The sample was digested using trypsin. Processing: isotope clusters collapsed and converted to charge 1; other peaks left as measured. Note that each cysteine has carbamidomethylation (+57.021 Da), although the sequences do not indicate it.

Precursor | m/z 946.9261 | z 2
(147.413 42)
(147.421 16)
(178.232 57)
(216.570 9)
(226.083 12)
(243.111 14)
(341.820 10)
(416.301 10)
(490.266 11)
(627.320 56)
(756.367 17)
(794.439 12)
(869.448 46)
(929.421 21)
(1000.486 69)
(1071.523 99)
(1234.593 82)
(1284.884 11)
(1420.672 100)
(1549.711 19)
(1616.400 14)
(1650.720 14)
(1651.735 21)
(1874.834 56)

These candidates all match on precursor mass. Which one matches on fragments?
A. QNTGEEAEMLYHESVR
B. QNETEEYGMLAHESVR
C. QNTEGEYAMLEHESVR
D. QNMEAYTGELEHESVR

Pick C, QNTEGEYAMLEHESVR. Matched b and y fragment ions: 6 for A, 5 for B, 11 for C and 6 for D.

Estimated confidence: very strong
Marked peaks: 226.083 is b2-17; 243.111 is b2; 490.266 is y4; 627.320 is y5; 756.367 is y6; 869.448 is y7; 1000.486 is y8; 1071.523 is y9; 1234.593 is y10; 1420.672 is y12; 1549.711 is y13; 1650.720 is y14; 1651.735 is y14 isotope